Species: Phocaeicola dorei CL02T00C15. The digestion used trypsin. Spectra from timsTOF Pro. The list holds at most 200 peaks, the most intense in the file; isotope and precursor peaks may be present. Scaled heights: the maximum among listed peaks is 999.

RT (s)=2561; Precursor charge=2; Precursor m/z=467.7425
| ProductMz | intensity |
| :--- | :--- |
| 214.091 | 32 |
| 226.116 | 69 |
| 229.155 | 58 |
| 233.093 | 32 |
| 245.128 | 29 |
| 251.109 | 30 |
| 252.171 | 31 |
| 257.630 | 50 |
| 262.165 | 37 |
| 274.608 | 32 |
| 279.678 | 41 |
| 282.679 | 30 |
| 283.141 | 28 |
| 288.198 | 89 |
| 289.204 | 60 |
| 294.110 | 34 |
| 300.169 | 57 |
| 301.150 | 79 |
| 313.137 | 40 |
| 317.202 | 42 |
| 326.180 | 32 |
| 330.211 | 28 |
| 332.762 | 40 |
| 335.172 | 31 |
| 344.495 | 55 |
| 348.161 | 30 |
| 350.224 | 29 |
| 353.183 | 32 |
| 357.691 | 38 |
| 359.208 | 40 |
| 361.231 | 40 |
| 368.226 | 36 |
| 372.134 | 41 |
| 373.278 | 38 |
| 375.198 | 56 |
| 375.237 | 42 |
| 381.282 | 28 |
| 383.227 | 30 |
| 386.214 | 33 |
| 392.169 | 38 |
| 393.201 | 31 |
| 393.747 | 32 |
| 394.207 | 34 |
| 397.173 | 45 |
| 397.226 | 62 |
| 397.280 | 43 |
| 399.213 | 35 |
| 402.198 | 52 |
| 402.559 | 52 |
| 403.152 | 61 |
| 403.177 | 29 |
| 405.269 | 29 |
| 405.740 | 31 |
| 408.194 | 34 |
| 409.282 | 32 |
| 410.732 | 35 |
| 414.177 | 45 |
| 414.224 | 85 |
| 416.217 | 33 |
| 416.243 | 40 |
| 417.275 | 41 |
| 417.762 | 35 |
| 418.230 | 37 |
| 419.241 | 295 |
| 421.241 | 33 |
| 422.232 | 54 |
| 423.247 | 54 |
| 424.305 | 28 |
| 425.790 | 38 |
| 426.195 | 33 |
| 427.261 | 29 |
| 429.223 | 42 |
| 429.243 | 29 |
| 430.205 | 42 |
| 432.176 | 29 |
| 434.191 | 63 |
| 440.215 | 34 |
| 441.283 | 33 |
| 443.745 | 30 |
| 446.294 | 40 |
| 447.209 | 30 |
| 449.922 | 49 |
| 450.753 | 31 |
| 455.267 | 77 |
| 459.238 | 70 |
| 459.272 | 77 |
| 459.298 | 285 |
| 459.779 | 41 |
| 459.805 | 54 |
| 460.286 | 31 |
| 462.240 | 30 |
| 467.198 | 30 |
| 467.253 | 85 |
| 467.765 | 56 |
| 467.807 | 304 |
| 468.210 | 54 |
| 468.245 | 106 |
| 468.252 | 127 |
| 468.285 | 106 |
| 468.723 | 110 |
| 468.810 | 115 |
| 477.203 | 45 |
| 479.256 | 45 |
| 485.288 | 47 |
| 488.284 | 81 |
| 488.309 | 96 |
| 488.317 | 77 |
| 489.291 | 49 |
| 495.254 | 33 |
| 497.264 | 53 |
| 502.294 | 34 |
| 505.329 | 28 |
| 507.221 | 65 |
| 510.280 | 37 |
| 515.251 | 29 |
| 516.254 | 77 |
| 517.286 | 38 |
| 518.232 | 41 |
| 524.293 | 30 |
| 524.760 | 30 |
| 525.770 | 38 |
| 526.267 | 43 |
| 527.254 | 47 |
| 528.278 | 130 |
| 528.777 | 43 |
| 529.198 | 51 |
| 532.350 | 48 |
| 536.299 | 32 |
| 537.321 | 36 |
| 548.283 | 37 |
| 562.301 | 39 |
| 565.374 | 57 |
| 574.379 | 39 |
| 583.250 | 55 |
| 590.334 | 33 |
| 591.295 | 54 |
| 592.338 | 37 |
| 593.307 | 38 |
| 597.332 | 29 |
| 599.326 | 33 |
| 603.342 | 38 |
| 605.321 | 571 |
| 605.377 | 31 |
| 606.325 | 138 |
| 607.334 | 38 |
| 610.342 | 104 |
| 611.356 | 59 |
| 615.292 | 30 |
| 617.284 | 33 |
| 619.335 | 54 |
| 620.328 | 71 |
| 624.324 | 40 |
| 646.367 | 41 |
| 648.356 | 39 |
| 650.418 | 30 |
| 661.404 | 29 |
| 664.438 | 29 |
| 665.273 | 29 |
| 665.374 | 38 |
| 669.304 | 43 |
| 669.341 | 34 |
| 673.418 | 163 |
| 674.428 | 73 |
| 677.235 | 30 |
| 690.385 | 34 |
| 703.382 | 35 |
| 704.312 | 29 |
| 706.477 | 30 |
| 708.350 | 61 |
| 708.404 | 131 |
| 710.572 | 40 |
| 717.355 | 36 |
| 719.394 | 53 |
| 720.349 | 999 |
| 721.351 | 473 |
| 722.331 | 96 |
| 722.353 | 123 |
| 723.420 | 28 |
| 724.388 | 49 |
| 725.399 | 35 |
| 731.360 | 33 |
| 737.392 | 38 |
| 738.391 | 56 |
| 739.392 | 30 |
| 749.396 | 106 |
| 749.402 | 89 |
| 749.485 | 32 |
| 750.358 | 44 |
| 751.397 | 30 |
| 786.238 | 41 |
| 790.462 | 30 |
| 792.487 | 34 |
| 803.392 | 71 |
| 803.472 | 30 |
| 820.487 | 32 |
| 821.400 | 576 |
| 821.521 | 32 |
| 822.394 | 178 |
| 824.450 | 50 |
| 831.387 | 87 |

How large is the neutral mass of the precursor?
The neutral mass is 933.470 Da, from (m/z − 1.00728) × 2.

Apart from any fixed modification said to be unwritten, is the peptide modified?
The answer is no.

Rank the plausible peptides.
LTDWMIR
Conf.: confident, 99%
Next best: none

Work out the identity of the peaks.
288.198  y2
402.198  y6-H2O 2+
419.241  y3
459.238  prec-NH3 2+
516.254  b4
605.321  y4
606.325  y4 13C
607.334  y4 13C2
720.349  y5
721.351  y5 13C
722.353  y5 13C2
803.392  y6-H2O
821.400  y6

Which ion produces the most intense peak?
The signal at m/z 720.349 is annotated y5: the last 5 residues (DWMIR), charge 1+.

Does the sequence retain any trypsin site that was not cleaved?
No site was missed.